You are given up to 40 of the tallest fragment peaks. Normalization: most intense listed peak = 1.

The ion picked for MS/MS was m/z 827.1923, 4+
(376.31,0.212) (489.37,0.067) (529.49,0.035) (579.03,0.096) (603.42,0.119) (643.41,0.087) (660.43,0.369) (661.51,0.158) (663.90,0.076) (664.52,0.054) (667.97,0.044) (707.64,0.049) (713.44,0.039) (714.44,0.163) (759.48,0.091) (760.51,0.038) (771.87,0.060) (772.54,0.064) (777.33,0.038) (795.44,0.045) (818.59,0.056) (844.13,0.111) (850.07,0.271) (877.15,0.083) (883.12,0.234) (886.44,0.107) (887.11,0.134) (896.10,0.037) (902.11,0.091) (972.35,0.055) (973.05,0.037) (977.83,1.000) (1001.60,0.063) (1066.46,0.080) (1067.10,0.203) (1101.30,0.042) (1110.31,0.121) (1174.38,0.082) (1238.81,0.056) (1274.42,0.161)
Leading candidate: (tmt)-QK(tmt)PMNVGLSETQN(deam)GGMSQEAVGNIK(tmt) [85%]
PTMs: a TMT 6/10/11-plex tag on the N-terminus, a TMT 6/10/11-plex tag on K2, deamidation on N13 and a TMT 6/10/11-plex tag on K25; Calculated mass: 3304.7364 Da
Peak assignments: 977.83 = y24-18(3+) or b24(3+), 660.43 = y4, 376.31 = y1, 1274.42 = b20(2+), 661.51 = y4 isotope, 1110.31 = b17(2+), 603.42 = y3, 886.44 = b12(2+), 579.03 = b6(2+), 759.48 = y5, 643.41 = y4-17, 1174.38 = b18(2+), 1066.46 = b16(2+) or y19-18(2+), 663.90 = b8(2+), 489.37 = y2, 771.87 = b10(2+), 707.64 = b9(2+), 795.44 = b3-17, 1101.30 = b17-18(2+), 760.51 = y5 isotope, 529.49 = b5(2+)

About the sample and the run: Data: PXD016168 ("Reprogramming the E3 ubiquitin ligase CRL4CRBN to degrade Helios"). The origin of the sample is Homo sapiens. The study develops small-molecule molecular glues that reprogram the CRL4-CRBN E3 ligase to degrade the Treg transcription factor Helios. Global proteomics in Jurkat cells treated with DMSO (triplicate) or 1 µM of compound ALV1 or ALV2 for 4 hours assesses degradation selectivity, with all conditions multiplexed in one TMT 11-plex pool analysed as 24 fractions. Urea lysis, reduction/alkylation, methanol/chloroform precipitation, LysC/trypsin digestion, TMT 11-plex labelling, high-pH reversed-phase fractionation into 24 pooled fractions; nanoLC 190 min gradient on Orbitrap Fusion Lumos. Protease: trypsin. Instrument and fragmentation method: Orbitrap Fusion Lumos, CID. The fragment scans are low resolution (about ±0.5 m/z).